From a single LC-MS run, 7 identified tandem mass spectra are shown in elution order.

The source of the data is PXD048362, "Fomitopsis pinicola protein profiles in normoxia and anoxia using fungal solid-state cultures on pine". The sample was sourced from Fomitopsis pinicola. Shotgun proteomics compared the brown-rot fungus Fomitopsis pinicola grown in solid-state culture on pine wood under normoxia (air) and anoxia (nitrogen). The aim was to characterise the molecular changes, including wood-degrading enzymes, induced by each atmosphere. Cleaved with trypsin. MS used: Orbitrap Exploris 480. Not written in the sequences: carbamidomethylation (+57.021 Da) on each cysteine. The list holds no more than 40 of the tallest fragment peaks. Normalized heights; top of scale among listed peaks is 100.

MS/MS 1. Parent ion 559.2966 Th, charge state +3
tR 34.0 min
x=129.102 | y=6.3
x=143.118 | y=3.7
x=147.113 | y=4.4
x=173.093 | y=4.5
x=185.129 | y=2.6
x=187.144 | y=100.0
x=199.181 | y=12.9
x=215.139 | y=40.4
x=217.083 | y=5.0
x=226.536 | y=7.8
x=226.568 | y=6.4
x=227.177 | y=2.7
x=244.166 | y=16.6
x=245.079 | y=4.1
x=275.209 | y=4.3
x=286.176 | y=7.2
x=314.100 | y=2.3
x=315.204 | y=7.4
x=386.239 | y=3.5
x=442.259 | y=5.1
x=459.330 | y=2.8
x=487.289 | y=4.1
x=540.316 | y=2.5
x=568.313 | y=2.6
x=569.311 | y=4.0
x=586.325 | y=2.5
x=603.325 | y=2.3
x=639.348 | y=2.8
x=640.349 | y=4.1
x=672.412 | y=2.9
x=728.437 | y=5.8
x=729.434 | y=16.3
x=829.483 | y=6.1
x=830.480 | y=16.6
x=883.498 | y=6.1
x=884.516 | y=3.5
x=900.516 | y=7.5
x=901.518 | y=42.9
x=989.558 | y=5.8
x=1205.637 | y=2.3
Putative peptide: LLDESESNSEIAIKK
Estimated confidence: strong, 90%
Next best: none
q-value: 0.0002; Source protein: Protein kinase domain-containing protein (FOMPIDRAFT_1125104, S8E7C0); Protein positions: 58-72; Residues whose order the peaks leave open: D3-E4, S5-E6, S7-I11, A12-I13
Explained peaks: y1 (147.113) | y2 (275.209) | y4 (459.330) | y9 (989.558) | y11 (1205.637) | y11²⁺ (603.325) | b2 (227.177) | y1-H2O (129.102) | y7-NH3²⁺ (386.239) | y8-H2O (884.516) | a2 (199.181)
Probably co-isolated: TLATGIATAAPK/2 at m/z 557.83, with b2 (215.139) | y2 (244.166) | b3 (286.176) | y3 (315.204) | y5 (487.289) | y8 (728.437) | y9 (829.483) | y10 (900.516)

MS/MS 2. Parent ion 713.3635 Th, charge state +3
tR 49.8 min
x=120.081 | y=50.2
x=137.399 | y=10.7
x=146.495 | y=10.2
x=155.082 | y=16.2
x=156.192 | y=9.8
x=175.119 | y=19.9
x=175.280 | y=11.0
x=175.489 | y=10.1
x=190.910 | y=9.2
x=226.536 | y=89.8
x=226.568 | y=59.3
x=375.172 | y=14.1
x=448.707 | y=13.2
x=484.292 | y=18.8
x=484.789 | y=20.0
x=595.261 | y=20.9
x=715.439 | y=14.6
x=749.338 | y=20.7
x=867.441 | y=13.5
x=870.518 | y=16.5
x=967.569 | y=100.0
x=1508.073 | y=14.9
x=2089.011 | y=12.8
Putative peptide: GGGHTANPGFSSTPGVQIALNR
Estimated confidence: strong, 90%
Next best: none
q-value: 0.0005; Source protein: FAD-binding PCMH-type domain-containing protein (FOMPIDRAFT_83615, S8E0Q3); Protein positions: 95-116; Residues whose order the peaks leave open: G1-N7, P8-G9, S11-T13, G15-N21
Explained peaks: y1 (175.119) | y8 (870.518) | y9 (967.569) | y9²⁺ (484.292) | b7 (595.261) | b9 (749.338) | b9²⁺ (375.172) | b10²⁺ (448.707) | int PG (155.082) | imm(F) (120.081) | y9²⁺ isotope (484.789)

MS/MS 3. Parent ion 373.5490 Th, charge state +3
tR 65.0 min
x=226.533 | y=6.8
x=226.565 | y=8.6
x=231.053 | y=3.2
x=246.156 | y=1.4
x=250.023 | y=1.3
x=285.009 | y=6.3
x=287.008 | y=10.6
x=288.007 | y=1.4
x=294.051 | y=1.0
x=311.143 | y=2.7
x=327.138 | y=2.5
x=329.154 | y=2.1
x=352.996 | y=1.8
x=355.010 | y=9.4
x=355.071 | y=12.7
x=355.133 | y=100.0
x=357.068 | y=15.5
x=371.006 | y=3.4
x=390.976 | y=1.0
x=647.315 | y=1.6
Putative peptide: DIRFDLIAR
Estimated confidence: strong, 90%
Next best: none
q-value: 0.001; Residues whose order the peaks leave open: D1-D5, A8-R9
Explained peaks: y2 (246.156) | b5 (647.315)

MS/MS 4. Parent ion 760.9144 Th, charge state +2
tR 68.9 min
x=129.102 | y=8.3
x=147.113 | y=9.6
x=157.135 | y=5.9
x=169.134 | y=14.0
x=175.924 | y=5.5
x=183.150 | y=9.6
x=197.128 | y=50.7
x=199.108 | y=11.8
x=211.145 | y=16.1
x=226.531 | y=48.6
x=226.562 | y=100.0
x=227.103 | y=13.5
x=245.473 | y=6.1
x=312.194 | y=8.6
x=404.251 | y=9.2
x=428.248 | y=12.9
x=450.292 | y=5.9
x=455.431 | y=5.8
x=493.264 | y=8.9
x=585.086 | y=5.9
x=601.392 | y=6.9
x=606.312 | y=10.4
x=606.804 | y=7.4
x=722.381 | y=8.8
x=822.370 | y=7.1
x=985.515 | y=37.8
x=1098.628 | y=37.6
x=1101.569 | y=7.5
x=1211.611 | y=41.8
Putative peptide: VPIPEPGDDEVLLK
Estimated confidence: strong, 90%
Next best: none
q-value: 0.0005; Source protein: Enoyl reductase (ER) domain-containing protein (FOMPIDRAFT_1025056, S8DXU9); Protein positions: 21-34; Residues whose order the peaks leave open: V1-P2, P4-E5, P6-D9, E10-L13
Explained peaks: y1 (147.113) | y5 (601.392) | y9 (985.515) | y9²⁺ (493.264) | y11 (1211.611) | y11²⁺ (606.312) | b2 (197.128) | y1-H2O (129.102) | a2 (169.134)

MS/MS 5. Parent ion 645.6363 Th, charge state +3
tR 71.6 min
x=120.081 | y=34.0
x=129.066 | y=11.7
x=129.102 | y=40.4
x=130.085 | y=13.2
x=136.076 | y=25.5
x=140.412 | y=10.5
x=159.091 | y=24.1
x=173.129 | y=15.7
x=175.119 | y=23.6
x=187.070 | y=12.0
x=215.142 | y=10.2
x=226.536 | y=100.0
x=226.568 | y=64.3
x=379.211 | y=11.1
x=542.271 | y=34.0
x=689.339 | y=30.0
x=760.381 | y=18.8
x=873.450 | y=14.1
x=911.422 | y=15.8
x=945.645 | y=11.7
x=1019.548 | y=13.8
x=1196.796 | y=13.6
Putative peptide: ISMEGEKDDLQFYFGR
Estimated confidence: strong, 90%
Next best: none
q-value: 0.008; Residues whose order the peaks leave open: S2-Q11, F14-G15
Explained peaks: y1 (175.119) | y3 (379.211) | y4 (542.271) | y5 (689.339) | y15²⁺ (911.422) | a2 (173.129) | imm(F) (120.081) | imm(Y) (136.076)

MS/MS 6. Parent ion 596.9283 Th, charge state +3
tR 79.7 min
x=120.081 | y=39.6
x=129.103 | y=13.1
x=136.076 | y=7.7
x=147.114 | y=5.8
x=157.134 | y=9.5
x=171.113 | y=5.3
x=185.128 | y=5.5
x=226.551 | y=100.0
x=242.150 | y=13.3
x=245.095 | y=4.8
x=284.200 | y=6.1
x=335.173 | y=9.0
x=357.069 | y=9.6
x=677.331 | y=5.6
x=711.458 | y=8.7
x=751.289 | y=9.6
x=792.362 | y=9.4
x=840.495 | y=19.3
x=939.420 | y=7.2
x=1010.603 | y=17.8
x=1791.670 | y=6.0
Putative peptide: HMFYDGVFDNLDGMK
Estimated confidence: strong, 90%
Next best: none
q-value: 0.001; Source protein: Cobalamin-independent methionine synthase MetE C-terminal/archaeal domain-containing protein (FOMPIDRAFT_1024052, S8FE31); Protein positions: 74-88; Residues whose order the peaks leave open: H1-G6, N10-D12, G13-M14
Explained peaks: y1 (147.114) | y3 (335.173) | y6 (677.331) | y7 (792.362) | y8 (939.420) | b6 (751.289) | y1-H2O (129.103) | imm(F) (120.081) | imm(Y) (136.076)
Probably co-isolated: ALGLELPVNLR/2 at m/z 597.86, with b2 (185.128) | b3 (242.150) | y6 (711.458) | y7 (840.495) | y9 (1010.603)

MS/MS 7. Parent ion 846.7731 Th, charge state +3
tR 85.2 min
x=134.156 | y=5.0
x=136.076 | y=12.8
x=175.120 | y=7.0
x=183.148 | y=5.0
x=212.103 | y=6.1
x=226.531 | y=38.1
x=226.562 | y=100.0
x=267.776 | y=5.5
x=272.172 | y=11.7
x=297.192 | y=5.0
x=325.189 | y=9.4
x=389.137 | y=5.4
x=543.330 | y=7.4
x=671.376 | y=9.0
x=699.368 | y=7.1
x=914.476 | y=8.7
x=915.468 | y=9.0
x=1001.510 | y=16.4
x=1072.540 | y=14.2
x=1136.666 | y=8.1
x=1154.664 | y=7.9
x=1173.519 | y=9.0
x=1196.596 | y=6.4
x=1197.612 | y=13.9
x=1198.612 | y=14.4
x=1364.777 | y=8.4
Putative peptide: IFYQGSIYGLPGGIASGGEGASAIPR
Estimated confidence: strong, 90%
Next best: none
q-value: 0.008; Source protein: HCP-like protein (FOMPIDRAFT_1143800, S8EC46); Protein positions: 352-377; Residues whose order the peaks leave open: I1-I14, G17-A21, S22-I24
Explained peaks: y1 (175.120) | y2 (272.172) | y5 (543.330) | y10 (914.476) | y11 (1001.510) | y12 (1072.540) | int PGG (212.103) | int GLPG (325.189) | imm(Y) (136.076)